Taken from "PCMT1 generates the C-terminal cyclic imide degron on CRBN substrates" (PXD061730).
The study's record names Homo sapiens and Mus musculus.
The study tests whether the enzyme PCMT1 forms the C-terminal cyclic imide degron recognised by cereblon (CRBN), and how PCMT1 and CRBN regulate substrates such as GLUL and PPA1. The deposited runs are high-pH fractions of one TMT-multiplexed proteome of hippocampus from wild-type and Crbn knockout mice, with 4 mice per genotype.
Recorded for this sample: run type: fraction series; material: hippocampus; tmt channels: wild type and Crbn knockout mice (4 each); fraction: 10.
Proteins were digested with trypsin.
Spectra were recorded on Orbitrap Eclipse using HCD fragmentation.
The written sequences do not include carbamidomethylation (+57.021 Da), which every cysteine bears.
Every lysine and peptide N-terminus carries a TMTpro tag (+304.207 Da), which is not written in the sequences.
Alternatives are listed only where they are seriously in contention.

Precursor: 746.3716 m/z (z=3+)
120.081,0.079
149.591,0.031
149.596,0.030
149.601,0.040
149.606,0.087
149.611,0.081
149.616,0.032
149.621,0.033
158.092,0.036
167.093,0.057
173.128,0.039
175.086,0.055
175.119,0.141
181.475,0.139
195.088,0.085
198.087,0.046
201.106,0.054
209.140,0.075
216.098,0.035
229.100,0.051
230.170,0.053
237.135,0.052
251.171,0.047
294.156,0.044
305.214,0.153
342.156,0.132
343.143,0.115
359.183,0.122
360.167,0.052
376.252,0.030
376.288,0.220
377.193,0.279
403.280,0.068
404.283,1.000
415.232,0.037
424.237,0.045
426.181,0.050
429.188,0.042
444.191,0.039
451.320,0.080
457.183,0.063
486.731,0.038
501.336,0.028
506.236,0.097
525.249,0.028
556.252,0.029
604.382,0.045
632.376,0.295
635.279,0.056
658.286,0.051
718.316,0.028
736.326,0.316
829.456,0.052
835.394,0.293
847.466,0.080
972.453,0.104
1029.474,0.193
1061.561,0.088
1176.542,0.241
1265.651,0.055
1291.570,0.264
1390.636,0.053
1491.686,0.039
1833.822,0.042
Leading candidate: VPMNTVDFGHVTEEW(ox)R - 0.90
PTMs: oxidation on W15; Precursor error: +1.0 ppm; Matched intensity: 83%; Bond coverage: 15 of 15; Order taken from the database: none
Annotation: 120.081 F immonium | 158.092 y1-NH3 | 167.093 internal GH-CO | 175.119 y1 | 195.088 internal GH | 198.087 internal NT-H2O | 201.106 internal PM-CO | 209.140 internal HV-CO | 216.098 internal NT | 229.100 internal PM | 237.135 internal HV | 294.156 internal GHV | 305.214 tag ion | 342.156 internal FGH | 343.143 internal PMN | 359.183 y2-H2O | 360.167 y2-NH3 | 376.288 a1 | 377.193 y2 | 404.283 b1 | 444.191 internal PMNT | 457.183 internal DFGH | 486.731 y7++ | 501.336 b2 | 506.236 y3 | 604.382 a3 | 632.376 b3 | 635.279 y4 | 658.286 internal PMNTVD | 718.316 y5-H2O | 736.326 y5 | 829.456 b5-H2O | 835.394 y6 | 847.466 b5 | 972.453 y7 | 1029.474 y8 | 1061.561 b7 | 1176.542 y9 | 1265.651 b9 | 1291.570 y10 | 1390.636 y11 | 1491.686 y12 | 1833.822 y15